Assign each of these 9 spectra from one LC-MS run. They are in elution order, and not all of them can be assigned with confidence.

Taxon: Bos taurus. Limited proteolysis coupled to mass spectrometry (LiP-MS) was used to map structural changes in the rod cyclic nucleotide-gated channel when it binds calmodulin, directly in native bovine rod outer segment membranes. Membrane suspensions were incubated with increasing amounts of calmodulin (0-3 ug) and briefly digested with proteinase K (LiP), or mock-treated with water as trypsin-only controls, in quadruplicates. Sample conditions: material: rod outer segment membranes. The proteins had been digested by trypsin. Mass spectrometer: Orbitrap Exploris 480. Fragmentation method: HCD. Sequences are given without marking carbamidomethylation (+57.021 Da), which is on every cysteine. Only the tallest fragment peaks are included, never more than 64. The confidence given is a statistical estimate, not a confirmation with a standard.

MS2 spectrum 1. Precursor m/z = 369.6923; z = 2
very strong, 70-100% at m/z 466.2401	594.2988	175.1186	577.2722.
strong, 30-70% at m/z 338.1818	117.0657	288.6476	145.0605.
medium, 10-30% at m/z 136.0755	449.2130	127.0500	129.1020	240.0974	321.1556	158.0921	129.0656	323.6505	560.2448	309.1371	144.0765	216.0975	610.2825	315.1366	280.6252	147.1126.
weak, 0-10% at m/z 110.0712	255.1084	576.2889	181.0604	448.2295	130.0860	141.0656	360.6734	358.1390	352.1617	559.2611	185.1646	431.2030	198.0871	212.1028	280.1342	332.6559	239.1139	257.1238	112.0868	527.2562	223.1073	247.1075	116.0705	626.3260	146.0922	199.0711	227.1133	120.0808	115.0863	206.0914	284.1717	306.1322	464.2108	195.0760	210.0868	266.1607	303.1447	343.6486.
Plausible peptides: unknown

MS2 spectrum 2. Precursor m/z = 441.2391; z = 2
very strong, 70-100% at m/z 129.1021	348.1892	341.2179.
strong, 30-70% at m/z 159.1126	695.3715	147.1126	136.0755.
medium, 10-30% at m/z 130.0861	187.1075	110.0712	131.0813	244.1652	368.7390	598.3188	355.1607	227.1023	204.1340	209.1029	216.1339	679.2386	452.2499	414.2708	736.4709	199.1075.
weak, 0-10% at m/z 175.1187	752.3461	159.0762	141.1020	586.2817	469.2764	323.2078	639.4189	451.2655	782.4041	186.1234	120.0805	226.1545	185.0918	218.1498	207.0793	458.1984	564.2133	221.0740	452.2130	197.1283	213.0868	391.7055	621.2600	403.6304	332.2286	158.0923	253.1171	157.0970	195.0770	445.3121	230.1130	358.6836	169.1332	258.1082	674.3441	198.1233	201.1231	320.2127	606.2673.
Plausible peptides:
  VSPEQPPK - high
Interpreted peaks:
m/z 147.1126: y1
m/z 244.1652: y2
m/z 341.2179: y3
m/z 469.2764: y4
m/z 598.3188: y5
m/z 695.3715: y6
m/z 348.1892: y6++
m/z 782.4041: y7
m/z 391.7055: y7++
m/z 187.1075: b2
m/z 129.1021: y1-H2O
m/z 130.0861: y1-NH3
m/z 226.1545: y2-H2O
m/z 323.2078: y3-H2O
m/z 451.2655: y4-H2O
m/z 452.2499: y4-NH3
m/z 159.1126: a2
m/z 157.0970: internal SP-CO
m/z 185.0918: internal SP
m/z 199.1075: internal PE-CO
m/z 227.1023: internal PE
m/z 230.1130: internal EQ-CO
m/z 258.1082: internal EQ
m/z 355.1607: internal PEQ
m/z 452.2130: internal PEQP

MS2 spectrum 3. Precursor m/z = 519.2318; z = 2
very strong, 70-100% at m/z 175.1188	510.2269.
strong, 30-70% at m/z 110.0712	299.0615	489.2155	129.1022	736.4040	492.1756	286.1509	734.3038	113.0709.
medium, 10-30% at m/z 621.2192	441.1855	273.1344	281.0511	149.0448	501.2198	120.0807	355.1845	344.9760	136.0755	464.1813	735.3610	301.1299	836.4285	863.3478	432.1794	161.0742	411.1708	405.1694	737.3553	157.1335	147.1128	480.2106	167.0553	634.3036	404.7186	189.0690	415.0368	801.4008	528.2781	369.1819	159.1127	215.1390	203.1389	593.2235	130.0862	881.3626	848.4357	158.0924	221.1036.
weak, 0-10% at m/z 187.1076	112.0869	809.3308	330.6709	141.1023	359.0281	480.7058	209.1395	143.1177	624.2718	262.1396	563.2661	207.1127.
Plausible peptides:
  GVPAEEIER, carrying a calcium ion in place of two protons (+37.947 Da) at an undetermined site - fairly high
Interpreted peaks:
m/z 175.1188: y1
m/z 881.3626: y7
m/z 441.1855: y7++
m/z 492.1756: b5
m/z 621.2192: b6
m/z 734.3038: b7
m/z 863.3478: b8
m/z 158.0924: y1-NH3
m/z 286.1509: y2-H2O
m/z 528.2781: y4-H2O
m/z 432.1794: y7-H2O++
m/z 129.1022: a2
m/z 464.1813: a5
m/z 593.2235: a6
m/z 510.2269: precursor-H2O++
m/z 112.0869: imm R-NH3

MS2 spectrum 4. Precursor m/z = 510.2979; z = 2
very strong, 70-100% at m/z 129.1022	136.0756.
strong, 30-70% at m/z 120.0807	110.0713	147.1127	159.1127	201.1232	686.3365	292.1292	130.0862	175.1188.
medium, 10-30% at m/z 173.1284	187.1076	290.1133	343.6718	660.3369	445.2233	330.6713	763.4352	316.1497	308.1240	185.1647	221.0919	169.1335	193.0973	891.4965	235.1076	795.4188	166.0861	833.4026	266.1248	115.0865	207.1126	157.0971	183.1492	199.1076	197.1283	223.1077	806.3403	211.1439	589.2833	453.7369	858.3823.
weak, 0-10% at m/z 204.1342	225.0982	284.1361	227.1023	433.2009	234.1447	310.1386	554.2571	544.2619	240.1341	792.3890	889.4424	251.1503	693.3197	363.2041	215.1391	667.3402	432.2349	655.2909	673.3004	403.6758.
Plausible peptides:
  KQVQEFLK - medium
Interpreted peaks:
m/z 147.1127: y1
m/z 763.4352: y6
m/z 891.4965: y7
m/z 129.1022: y1-H2O
m/z 130.0862: y1-NH3
m/z 240.1341: b2-NH3
m/z 120.0807: imm F

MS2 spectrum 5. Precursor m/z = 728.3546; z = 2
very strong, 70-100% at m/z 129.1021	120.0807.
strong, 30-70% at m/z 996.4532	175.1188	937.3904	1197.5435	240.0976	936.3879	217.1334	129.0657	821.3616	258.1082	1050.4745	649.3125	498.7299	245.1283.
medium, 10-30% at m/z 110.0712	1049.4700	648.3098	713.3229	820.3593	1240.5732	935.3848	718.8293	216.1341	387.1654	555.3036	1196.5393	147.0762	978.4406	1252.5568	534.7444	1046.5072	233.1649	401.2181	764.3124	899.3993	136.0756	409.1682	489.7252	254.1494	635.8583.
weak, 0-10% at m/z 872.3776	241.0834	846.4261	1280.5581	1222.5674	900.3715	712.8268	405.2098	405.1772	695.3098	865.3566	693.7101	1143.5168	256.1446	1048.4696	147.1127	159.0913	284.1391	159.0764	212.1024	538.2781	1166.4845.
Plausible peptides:
  SKPFPWGDGNHTL - fairly high
Interpreted peaks:
m/z 713.3229: y7
m/z 899.3993: y8
m/z 996.4532: y9
m/z 498.7299: y9++
m/z 1143.5168: y10
m/z 1240.5732: y11
m/z 216.1341: b2
m/z 695.3098: y7-H2O
m/z 978.4406: y9-H2O
m/z 489.7252: y9-H2O++
m/z 1222.5674: y11-H2O
m/z 534.7444: b10-H2O++
m/z 110.0712: imm H
m/z 120.0807: imm F
m/z 159.0913: imm W

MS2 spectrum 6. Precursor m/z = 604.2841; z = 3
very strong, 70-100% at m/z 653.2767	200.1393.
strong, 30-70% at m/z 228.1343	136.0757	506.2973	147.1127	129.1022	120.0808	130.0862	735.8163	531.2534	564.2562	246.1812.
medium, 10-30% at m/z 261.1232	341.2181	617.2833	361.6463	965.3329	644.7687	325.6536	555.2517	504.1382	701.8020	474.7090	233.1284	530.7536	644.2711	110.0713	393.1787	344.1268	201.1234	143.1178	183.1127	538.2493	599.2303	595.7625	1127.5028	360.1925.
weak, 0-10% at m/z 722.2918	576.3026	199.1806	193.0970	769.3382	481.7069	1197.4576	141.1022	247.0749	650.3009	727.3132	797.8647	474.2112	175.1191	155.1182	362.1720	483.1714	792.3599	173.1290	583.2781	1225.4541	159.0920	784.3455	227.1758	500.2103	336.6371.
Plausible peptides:
  NLIPMDPNGLSDPYVK with a calcium ion in place of two protons (+37.947 Da); the site is not settled - low
Interpreted peaks:
m/z 147.1127: y1
m/z 246.1812: y2
m/z 506.2973: y4
m/z 735.8163: y13++
m/z 792.3599: y14++
m/z 228.1343: b2
m/z 341.2181: b3
m/z 722.2918: b6
m/z 129.1022: y1-H2O
m/z 130.0862: y1-NH3
m/z 200.1393: a2
m/z 360.1925: internal PYV
m/z 136.0757: imm Y

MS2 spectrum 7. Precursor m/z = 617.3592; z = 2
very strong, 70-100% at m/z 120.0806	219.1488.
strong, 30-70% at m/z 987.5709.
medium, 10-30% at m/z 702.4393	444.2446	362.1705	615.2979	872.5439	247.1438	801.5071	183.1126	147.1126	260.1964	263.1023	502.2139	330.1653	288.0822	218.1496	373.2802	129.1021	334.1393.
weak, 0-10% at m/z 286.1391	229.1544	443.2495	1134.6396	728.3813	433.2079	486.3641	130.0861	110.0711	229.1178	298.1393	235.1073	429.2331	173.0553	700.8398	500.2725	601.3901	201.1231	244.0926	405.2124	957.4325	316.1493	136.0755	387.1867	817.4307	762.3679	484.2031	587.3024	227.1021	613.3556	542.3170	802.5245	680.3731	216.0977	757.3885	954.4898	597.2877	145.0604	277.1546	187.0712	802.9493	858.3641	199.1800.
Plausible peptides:
  VFDAVTDIIIK - high
Interpreted peaks:
m/z 147.1126: y1
m/z 260.1964: y2
m/z 373.2802: y3
m/z 486.3641: y4
m/z 601.3901: y5
m/z 702.4393: y6
m/z 801.5071: y7
m/z 872.5439: y8
m/z 987.5709: y9
m/z 1134.6396: y10
m/z 247.1438: b2
m/z 362.1705: b3
m/z 433.2079: b4
m/z 129.1021: y1-H2O
m/z 130.0861: y1-NH3
m/z 219.1488: a2
m/z 405.2124: a4
m/z 183.1126: internal VT-H2O
m/z 187.0712: internal DA
m/z 201.1231: internal VT
m/z 229.1178: internal DI
m/z 235.1073: internal FD-CO
m/z 263.1023: internal FD
m/z 286.1391: internal DAV
m/z 298.1393: internal VTD-H2O
m/z 316.1493: internal VTD
m/z 330.1653: internal TDI
m/z 334.1393: internal FDA
m/z 387.1867: internal DAVT
m/z 429.2331: internal VTDI
m/z 443.2495: internal TDII
m/z 120.0806: imm F

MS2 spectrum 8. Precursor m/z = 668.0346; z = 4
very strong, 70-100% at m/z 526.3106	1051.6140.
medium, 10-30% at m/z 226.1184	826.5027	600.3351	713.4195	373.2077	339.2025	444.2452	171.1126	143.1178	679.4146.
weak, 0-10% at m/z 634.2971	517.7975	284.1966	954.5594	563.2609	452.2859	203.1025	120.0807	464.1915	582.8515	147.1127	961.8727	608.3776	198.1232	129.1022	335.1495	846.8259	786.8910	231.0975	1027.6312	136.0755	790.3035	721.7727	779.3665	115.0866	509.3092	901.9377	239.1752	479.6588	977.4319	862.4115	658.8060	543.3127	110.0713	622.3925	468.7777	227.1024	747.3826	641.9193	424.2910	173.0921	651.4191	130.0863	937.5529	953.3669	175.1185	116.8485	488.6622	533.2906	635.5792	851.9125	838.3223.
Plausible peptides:
  TETGQELECLQDHLDDLAVECR plus a calcium ion in place of two protons (+37.947 Da), site not determined - low
Interpreted peaks:
m/z 175.1185: y1
m/z 335.1495: y2
m/z 464.1915: y3
m/z 563.2609: y4
m/z 634.2971: y5
m/z 747.3826: y6
m/z 862.4115: y7
m/z 977.4319: y8
m/z 231.0975: b2
m/z 790.3035: b13++
m/z 961.8727: b16++
m/z 953.3669: b16-NH3++
m/z 203.1025: a2
m/z 110.0713: imm H

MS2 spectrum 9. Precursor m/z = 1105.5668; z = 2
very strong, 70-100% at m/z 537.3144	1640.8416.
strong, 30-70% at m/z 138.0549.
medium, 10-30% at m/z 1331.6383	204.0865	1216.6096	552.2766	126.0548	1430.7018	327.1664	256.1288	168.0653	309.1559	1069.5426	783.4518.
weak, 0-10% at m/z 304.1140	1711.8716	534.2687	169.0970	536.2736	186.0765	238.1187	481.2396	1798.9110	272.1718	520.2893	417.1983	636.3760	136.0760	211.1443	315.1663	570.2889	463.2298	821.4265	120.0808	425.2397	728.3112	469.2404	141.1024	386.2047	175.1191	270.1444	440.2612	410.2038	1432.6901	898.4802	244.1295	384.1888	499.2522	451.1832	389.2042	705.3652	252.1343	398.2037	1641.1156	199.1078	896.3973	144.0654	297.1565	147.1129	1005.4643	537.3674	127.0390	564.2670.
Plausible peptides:
  AATPASAPLVDFGNDFVPPAPR - high
Interpreted peaks:
m/z 175.1191: y1
m/z 272.1718: y2
m/z 440.2612: y4
m/z 537.3144: y5
m/z 783.4518: y7
m/z 898.4802: y8
m/z 1069.5426: y10
m/z 1216.6096: y11
m/z 1331.6383: y12
m/z 1430.7018: y13
m/z 1640.8416: y15
m/z 1711.8716: y16
m/z 1798.9110: y17
m/z 244.1295: b3
m/z 499.2522: b6
m/z 570.2889: b7
m/z 520.2893: y5-NH3
m/z 481.2396: b6-H2O
m/z 552.2766: b7-H2O
m/z 141.1024: internal PA-CO
m/z 169.0970: internal PA
m/z 199.1078: internal TP
m/z 211.1443: internal PL
m/z 238.1187: internal PAS-H2O
m/z 252.1343: internal ATP-H2O
m/z 256.1288: internal PAS
m/z 270.1444: internal ATP
m/z 327.1664: internal PASA
m/z 425.2397: internal PLVD
m/z 120.0808: imm F